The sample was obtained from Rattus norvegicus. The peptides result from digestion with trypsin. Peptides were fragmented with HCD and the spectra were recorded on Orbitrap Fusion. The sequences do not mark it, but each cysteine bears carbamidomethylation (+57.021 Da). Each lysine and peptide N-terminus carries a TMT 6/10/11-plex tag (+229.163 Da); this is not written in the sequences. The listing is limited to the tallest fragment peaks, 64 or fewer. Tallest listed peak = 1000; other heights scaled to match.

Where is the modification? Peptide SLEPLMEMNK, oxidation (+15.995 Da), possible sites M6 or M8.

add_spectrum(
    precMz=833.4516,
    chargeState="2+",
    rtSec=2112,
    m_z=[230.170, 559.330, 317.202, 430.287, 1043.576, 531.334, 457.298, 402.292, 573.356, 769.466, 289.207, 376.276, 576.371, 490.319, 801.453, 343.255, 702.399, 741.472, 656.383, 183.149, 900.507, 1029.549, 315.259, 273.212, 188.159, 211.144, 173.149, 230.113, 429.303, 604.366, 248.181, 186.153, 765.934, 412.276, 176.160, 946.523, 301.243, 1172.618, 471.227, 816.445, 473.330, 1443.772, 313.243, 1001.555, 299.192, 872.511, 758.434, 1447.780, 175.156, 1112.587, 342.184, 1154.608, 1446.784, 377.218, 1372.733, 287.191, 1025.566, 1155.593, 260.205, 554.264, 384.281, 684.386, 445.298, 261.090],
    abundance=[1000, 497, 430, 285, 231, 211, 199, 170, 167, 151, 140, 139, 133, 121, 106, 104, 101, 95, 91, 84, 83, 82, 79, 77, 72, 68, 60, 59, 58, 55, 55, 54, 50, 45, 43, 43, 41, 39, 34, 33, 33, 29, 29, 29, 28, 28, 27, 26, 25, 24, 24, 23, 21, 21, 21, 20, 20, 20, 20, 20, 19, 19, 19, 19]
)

With the modification on M8 there is a fit to b(6) at 900.507 and b(7) at 1029.549; with it on M6 there is not. Assigned site M8: SLEPLMEM[Oxidation]NK.

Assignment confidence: high
Fragment ions: 230.170 is tag ion | 289.207 is a(1) | 317.202 is b(1) | 342.184 is int. PLM | 376.276 is y(1) | 402.292 is a(2) | 412.276 is b(2)-18 | 430.287 is b(2) | 471.227 is int. EPLM | 490.319 is y(2) | 531.334 is a(3) | 559.330 is b(3) | 573.356 is y(3)-64 | 656.383 is b(4) | 702.399 is y(4)-64 | 741.472 is a(5) | 769.466 is b(5) | 801.453 is p-64^2 | 872.511 is a(6) | 900.507 is b(6) | 946.523 is y(6)-64 | 1001.555 is a(7) | 1029.549 is b(7) | 1043.576 is y(7)-64 | 1112.587 is b(8)-64 | 1172.618 is y(8)-64